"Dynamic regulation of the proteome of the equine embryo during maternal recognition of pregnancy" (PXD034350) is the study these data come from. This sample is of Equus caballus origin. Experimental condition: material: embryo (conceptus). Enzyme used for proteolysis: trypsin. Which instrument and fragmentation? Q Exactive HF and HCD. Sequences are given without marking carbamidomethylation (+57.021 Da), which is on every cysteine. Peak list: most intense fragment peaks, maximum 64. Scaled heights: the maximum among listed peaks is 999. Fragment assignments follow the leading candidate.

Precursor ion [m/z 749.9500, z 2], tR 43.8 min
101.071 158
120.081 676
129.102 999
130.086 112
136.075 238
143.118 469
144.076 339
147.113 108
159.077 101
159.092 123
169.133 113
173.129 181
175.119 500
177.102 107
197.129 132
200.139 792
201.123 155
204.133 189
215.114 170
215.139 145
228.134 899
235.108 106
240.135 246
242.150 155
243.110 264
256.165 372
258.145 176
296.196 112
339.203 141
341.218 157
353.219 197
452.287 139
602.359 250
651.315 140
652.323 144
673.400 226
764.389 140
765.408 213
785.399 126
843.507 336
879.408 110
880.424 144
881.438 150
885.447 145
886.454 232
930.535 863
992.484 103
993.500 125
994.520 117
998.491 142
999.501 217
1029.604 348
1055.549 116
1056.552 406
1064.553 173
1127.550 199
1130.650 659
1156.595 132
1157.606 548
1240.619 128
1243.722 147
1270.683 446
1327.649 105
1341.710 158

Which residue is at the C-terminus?
R (arginine).

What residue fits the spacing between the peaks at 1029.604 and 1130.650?
The distance between the peaks is 101.046, which fits the residue mass of threonine (T), 101.048.

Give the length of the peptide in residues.
A total of 16 residues.

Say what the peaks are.
129.102  a2
930.535  y10
1130.650  y12
175.119  y1
256.165  b3
1029.604  y11
843.507  y9
602.359  y6
240.135  int SGL-18
673.400  y7
258.145  int SGL
341.218  int AGLV
242.150  int GLA
452.287  b5-18

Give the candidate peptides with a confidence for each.
#1 VGVITVSGLAGLVSAR	99%

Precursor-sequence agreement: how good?
Taking 749.9512 as the calculated m/z, the error equals -1.6 ppm.

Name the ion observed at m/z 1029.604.
The identity of the m/z 1029.604 peak is y11: the last 11 residues (VSGLAGLVSAR), charge 1+.